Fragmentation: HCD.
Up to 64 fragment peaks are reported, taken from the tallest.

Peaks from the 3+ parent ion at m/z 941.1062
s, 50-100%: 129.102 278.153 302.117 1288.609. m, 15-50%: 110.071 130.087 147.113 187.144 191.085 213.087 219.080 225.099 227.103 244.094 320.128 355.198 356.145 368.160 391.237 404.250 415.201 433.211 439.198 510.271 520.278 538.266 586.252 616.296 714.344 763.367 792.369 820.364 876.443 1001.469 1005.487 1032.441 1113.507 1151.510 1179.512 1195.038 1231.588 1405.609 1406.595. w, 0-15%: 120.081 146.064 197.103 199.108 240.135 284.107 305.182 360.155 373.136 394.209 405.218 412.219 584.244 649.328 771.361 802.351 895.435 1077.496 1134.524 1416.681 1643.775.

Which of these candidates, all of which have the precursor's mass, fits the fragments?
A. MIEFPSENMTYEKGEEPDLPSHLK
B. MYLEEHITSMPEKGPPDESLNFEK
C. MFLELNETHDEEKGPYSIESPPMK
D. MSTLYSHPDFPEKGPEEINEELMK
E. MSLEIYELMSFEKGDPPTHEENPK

The answer is D. Matched b and y ion counts: 1 for A, 1 for B, 2 for C, 25 for D and 3 for E.

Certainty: near certain
Ions assigned: 110.071: H immonium, 120.081: F immonium, 129.102: y(1)-H2O, 130.087: y(1)-NH3, 147.113: y(1), 191.085: a(2), 197.103: int SH-CO, 199.108: int PE-CO, 213.087: int PD, 219.080: b(2), 225.099: int SH, 227.103: int PE, 244.094: int NE, 278.153: y(2), 302.117: b(3)-H2O, 320.128: b(3), 355.198: int PEK, 356.145: int PEE, 360.155: int PDF, 373.136: int NEE, 391.237: y(3), 405.218: a(4), 412.219: int PEKG, 415.201: b(4)-H2O, 433.211: b(4), 520.278: y(4), 586.252: int PDFPE, 616.296: y(10)^2+, 649.328: y(5), 714.344: int PDFPEK, 763.367: y(6), 792.369: a(7), 802.351: b(7)-H2O, 820.364: b(7), 876.443: y(7), 895.435: y(15)^2+, 1001.469: y(17)^2+, 1005.487: y(8), 1032.441: b(9), 1113.507: y(19)^2+, 1134.524: y(9), 1151.510: b(20)^2+, 1179.512: b(10), 1195.038: y(20)^2+, 1231.588: y(10), 1288.609: y(11), 1405.609: b(12), 1416.681: y(12)